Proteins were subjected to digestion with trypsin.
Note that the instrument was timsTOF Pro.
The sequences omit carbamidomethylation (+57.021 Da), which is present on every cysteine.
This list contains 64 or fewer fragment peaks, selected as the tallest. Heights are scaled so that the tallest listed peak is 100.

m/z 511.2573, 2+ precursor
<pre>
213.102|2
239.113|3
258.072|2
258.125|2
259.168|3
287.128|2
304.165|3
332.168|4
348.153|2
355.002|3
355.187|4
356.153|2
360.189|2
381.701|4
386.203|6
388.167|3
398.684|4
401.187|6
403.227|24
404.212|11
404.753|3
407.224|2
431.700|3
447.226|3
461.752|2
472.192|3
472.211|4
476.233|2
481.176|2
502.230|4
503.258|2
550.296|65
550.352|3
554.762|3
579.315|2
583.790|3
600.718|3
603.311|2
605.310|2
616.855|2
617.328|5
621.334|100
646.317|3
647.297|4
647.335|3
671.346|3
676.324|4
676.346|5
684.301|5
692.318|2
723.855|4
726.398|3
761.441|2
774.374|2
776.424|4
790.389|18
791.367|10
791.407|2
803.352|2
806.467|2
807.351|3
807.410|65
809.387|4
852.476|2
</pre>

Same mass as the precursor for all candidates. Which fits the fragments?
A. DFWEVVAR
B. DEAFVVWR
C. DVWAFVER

C, sequence DVWAFVER. Matched b and y fragment ions: 0 for A, 0 for B and 8 for C.

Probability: 99%
Fragment ions: 258.125 (WA internal), 304.165 (y2), 386.203 (y3-NH3), 401.187 (b3), 403.227 (y3), 404.212 (y6++), 447.226 (AFVE internal), 472.211 (b4), 550.296 (y4), 621.334 (y5), 790.389 (y6-NH3), 807.410 (y6)